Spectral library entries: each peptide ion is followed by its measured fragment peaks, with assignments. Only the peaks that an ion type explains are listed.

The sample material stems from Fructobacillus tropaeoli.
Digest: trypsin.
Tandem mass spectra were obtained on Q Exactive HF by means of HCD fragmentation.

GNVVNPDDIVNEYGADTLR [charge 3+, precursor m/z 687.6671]
[70.066,0.217] [immonium P]
[72.081,1.000] [immonium V]
[84.045,0.070] [immonium E-H2O]
[86.097,0.584] [immonium L/I]
[87.056,0.130] [immonium N]
[102.056,0.131] [immonium E]
[136.076,0.541] [immonium Y]
[155.045,0.068] [b2-NH3]
[172.072,0.649] [b2]
[175.120,0.126] [y1]
[213.088,0.057] [int(PD)]
[214.119,0.115] [int(NV)]
[216.097,0.063] [int(NE-CO)]
[226.082,0.070] [int(NE-H2O)]
[243.145,0.142] [a3]
[244.092,0.138] [int(NE)]
[271.140,0.570] [b3]
[313.187,0.047] [int(NVV)]
[328.113,0.204] [int(PDD)]
[342.214,0.056] [a4]
[353.181,0.052] [b4-NH3]
[370.208,0.128] [b4]
[389.249,0.205] [y3]
[441.199,0.144] [int(PDDI)]
[442.156,0.099] [int(NPDD)]
[484.250,0.049] [b5]
[504.276,0.092] [y4]
[575.310,0.101] [y5]
[632.337,0.512] [y6]
[795.394,0.122] [y7]
Match confidence: near certain, 99%

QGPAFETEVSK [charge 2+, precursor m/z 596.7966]
[70.066,1.000] [immonium P]
[72.081,0.274] [immonium V]
[84.045,0.139] [immonium E-H2O]
[84.081,0.139] [immonium K-NH3]
[101.071,0.166] [a1]
[102.055,0.100] [immonium E]
[120.081,0.095] [immonium F]
[129.102,0.247] [y1-H2O]
[130.086,0.098] [y1-NH3]
[141.102,0.142] [int(PA-CO)]
[147.113,0.220] [y1]
[155.081,0.053] [int(GP)]
[158.092,0.112] [a2]
[168.077,0.307] [b2-H2O]
[169.061,0.087] [b2-NH3]
[169.096,0.155] [int(PA)]
[186.087,0.124] [b2]
[216.134,0.108] [y2-H2O]
[231.098,0.047] [int(ET)]
[234.144,0.424] [y2]
[266.113,0.722] [b3-NH3]
[277.119,0.057] [int(FE)]
[333.214,0.165] [y3]
[336.167,0.064] [b4-H2O]
[337.150,0.240] [b4-NH3]
[462.256,0.051] [y4]
[563.303,0.145] [y5]
[587.793,0.088] [parent-H2O^2+]
[674.335,0.056] [y6-H2O]
[692.347,0.195] [y6]
[839.411,0.058] [y7]
Match confidence: near certain, 99%

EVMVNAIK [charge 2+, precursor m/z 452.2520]
[72.081,0.935] [immonium V]
[84.045,0.208] [immonium E-H2O]
[84.081,0.251] [immonium K-NH3]
[86.097,1.000] [immonium L/I]
[102.055,0.155] [a1]
[104.053,0.947] [immonium M]
[129.102,0.245] [y1-H2O]
[130.086,0.210] [y1-NH3]
[147.113,0.365] [y1]
[186.087,0.139] [int(NA)]
[201.123,0.748] [a2]
[203.121,0.261] [int(VM-CO)]
[211.108,0.117] [b2-H2O]
[214.119,0.120] [int(VN)]
[229.118,0.119] [b2]
[231.115,0.058] [int(VM)]
[260.197,0.162] [y2]
[285.155,0.165] [int(VNA)]
[299.172,0.121] [int(NAI)]
[331.233,0.150] [y3]
[342.147,0.122] [b3-H2O]
[345.160,0.105] [int(MVN)]
[416.196,0.242] [int(MVNA)]
[428.249,0.058] [y4-NH3]
[445.276,0.380] [y4]
[544.344,0.330] [y5]
[675.384,0.255] [y6]
Match confidence: near certain, 99%

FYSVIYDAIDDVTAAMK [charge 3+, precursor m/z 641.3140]
[72.081,0.212] [immonium V]
[74.061,0.026] [y1^2+]
[84.081,0.023] [immonium K-NH3]
[86.097,1.000] [immonium L/I]
[88.040,0.039] [immonium D]
[104.053,0.032] [immonium M]
[120.081,0.137] [immonium F]
[129.102,0.038] [y1-H2O]
[136.075,0.277] [immonium Y]
[147.113,0.055] [y1]
[159.113,0.029] [int(SV-CO)]
[187.107,0.055] [int(SV)]
[201.123,0.031] [int(VT)]
[229.119,0.032] [int(ID)]
[231.061,0.027] [int(DD)]
[244.129,0.032] [int(TAA)]
[278.153,0.055] [y2]
[279.097,0.058] [int(YD)]
[282.183,0.024] [int(SVI-H2O)]
[283.143,0.114] [a2]
[300.192,0.038] [int(SVI)]
[311.140,0.049] [b2]
[332.159,0.035] [y3-NH3]
[349.190,0.061] [y3]
[350.136,0.040] [int(YDA)]
[380.160,0.058] [b3-H2O]
[398.173,0.048] [b3]
[420.226,0.043] [y4]
[479.225,0.072] [b4-H2O]
[521.273,0.089] [y5]
[620.339,0.048] [y6]
[735.370,0.038] [y7]
[850.393,0.035] [y8]
Match confidence: near certain, 99%